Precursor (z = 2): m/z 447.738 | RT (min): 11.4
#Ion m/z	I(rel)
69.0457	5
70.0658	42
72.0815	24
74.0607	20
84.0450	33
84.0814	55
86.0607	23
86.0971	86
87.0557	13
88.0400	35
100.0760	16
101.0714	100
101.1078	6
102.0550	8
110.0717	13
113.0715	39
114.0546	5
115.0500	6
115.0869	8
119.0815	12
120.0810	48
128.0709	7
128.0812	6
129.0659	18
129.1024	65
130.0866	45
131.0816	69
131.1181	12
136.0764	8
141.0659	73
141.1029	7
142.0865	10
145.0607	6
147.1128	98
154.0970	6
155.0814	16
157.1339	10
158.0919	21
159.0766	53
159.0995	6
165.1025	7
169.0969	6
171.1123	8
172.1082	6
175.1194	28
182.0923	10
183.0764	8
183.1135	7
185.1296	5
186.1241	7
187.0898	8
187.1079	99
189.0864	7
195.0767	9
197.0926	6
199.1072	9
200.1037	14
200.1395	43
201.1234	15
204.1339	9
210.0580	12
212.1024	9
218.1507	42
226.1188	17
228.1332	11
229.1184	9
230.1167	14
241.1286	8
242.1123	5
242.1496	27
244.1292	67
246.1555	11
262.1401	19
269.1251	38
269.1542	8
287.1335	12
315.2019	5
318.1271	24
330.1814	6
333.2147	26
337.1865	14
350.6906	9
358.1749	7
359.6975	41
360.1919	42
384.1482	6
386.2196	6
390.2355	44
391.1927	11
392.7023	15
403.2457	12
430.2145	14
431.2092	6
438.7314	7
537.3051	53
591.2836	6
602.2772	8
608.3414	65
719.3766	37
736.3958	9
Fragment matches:
* 74.0607 = Imm-T
* 84.0450 = Imm-Q-NH3
* 84.0814 = Imm-K-NH3
* 101.0714 = Imm-Q
* 101.1078 = Imm-K
* 120.0810 = Imm-F
* 129.1024 = y1-H2O
* 130.0866 = y1-NH3
* 131.0816 = a2
* 141.0659 = b2-H2O
* 147.1128 = y1
* 159.0766 = b2
* 269.1251 = b3-H2O
* 269.1542 = y4++
* 287.1335 = b3
* 315.2019 = y2-H2O
* 333.2147 = y2
* 358.1749 = b4
* 360.1919 = y6-NH3++
* 390.2355 = y3
* 438.7314 = parent-H2O++
* 537.3051 = y4
* 608.3414 = y5
* 719.3766 = y6-NH3
* 736.3958 = y6
Plausible peptides:
- GTQAFGK[Carboxymethyl]K 75%
Neutral mass: 893.461 Da

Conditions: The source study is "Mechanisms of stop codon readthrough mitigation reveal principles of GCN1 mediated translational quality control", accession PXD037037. The study covers Caenorhabditis elegans and Homo sapiens. Digested with trypsin. Which instrument and fragmentation? Q Exactive HF and HCD.